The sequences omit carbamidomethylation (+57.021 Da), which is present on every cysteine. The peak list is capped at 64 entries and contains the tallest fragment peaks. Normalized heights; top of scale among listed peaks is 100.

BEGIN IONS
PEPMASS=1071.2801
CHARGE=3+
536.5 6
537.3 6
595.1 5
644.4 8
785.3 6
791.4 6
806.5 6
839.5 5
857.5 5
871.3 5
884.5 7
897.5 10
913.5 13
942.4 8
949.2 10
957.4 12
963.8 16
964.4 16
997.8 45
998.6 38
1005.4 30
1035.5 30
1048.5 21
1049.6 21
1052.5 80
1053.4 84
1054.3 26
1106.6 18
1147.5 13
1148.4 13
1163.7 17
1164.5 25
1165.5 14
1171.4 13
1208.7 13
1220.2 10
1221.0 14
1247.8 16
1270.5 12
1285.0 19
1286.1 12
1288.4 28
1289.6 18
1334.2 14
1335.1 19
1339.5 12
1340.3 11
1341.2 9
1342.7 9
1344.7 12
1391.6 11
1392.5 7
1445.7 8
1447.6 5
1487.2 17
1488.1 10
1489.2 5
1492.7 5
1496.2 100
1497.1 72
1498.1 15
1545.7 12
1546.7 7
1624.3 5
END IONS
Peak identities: no ion series assigned
Peptide: none found

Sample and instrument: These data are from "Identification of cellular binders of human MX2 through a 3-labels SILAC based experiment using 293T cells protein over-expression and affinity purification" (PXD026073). The biological material was derived from Homo sapiens. Conditions of this sample: strain: 293T; material: cell lysate; extract: streptavidin affinity purification. Protease: trypsin. Measurements were performed with LTQ Orbitrap Velos as the instrument. MS2 resolution: low (0.5 m/z tolerance).